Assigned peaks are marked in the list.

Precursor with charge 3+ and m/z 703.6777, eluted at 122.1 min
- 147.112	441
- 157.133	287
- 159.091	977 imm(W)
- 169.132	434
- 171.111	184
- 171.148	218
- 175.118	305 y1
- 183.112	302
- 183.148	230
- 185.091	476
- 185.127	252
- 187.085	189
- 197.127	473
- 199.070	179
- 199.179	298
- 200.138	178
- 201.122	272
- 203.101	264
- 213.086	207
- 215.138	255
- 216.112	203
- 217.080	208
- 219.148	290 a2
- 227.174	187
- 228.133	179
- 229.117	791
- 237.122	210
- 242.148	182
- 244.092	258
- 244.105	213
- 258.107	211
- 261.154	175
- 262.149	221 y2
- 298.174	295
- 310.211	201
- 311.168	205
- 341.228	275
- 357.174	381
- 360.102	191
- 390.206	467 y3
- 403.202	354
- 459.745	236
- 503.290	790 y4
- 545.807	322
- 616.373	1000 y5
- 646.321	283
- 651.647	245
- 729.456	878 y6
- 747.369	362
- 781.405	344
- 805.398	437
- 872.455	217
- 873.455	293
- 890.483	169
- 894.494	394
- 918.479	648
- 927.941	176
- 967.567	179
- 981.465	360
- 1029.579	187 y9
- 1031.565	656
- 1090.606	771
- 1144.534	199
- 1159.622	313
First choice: VFC[Carbamidomethyl]DQTSQNGGWLLIQSR, fairly confident, 90%
Elemental formula: C91H141N27O29S
Backbone bonds with an ion: 7 of 17
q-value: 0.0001
From protein: Fibrinogen beta chain (fgb, A0A671UJ46)
Protein's organism: Sparus aurata
Neutral mass: 2108.011 Da
Stretches of unproven order: V1-N9, G10-W12
Another precursor seems to contribute: GWSLSPDGYYSFTSQQQR [z=3] - b2 244.105, y5 646.321, y6 747.369, y8 981.465, y9 1144.534

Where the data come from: The sample material stems from Sparus aurata. Conditions of this sample: material: skin mucus; treatment: hypoxia. Proteolysis: trypsin. Acquisition was done on Q Exactive.